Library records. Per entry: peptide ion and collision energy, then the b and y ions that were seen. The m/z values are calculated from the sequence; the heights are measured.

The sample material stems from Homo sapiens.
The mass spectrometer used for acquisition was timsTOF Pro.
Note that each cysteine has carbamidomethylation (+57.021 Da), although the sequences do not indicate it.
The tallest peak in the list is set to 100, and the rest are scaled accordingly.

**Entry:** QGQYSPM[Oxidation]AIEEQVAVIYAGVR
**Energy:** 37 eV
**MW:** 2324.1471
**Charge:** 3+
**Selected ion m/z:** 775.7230
# mass/charge, RelativeIntensity, Ion
274.187, 24, y2
314.146, 25, b3
331.209, 26, y3
402.246, 12, y4
477.209, 44, b4
564.241, 34, b5
565.309, 75, y5
661.294, 22, b6
678.393, 71, y6
759.420, 3, y14(2+)
777.462, 35, y7
808.329, 25, b7
832.937, 20, y15(2+)
848.499, 100, y8
879.367, 20, b8
947.567, 26, y9
992.451, 20, b9
1070.541, 15, y19(2+)
1075.626, 16, y10
1121.493, 17, b10
1204.668, 15, y11
1250.536, 18, b11
1333.711, 3, y12

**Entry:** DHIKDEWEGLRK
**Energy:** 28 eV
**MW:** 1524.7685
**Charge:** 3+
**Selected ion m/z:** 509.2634
# mass/charge, RelativeIntensity, Ion
253.093, 55, b2
366.177, 8, b3
473.319, 100, y4
494.272, 53, b4
516.759, 58, y8(2+)
602.362, 39, y5
609.299, 22, b5
637.349, 77, y10(2+)
738.342, 40, b6
788.441, 37, y6
924.421, 9, b7
1032.511, 20, y8

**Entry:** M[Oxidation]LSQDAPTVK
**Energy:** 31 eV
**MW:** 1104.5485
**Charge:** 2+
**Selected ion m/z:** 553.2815
# mass/charge, RelativeIntensity, Ion
246.181, 88, y2
348.159, 38, b3
444.282, 62, y4
515.319, 100, y5
591.244, 79, b5
630.346, 72, y6
758.404, 43, y7
845.436, 70, y8
958.520, 63, y9